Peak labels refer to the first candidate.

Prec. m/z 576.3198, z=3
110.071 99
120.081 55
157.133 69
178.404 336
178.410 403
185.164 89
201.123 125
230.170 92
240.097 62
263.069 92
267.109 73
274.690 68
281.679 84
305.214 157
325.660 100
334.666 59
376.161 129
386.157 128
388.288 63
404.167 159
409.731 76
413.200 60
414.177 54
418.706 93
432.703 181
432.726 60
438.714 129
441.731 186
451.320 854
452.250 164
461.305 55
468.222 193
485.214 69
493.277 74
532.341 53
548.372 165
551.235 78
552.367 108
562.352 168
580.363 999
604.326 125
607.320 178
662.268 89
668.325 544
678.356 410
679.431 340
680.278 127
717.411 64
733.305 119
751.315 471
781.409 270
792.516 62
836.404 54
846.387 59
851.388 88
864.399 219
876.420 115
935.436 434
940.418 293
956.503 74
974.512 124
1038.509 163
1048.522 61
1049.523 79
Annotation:
y1	451.320
y2	580.363
y3	679.431
y4	792.516
b2	267.109
b3	404.167
b4	551.235
b5	680.278
b6	751.315
b6²⁺	376.161
b7	864.399
b7²⁺	432.703
b8	935.436
b8²⁺	468.222
b9	1048.522
y2-H2O	562.352
y2-H2O²⁺	281.679
b3-H2O	386.157
b5-H2O	662.268
b6-H2O	733.305
b7-H2O	846.387
a7	836.404
internal HFE	414.177
internal HFEA	485.214
imm(H)	110.071
imm(F)	120.081
cleaved tag	305.214
b9+i	1049.523
Suggested sequence: EHHFEAIALVEK(+304.21), 99%
PTMs: a TMTpro tag on K12 | Monoisotopic mass: 1725.9375 Da | Matched intensity: 52% | Cleavages seen: 10 of 11 | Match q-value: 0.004 | Source protein: Aflatoxin B1 aldehyde reductase member 2 (AKR7A2, O43488) | Protein positions: 267-278 | Protein's organism: Homo sapiens | Observed mass: 1725.938 Da

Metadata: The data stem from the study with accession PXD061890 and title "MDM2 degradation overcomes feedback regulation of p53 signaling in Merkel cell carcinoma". The sample derives from Homo sapiens. Digestion enzyme: trypsin. Instrument: Orbitrap Fusion Lumos, HCD.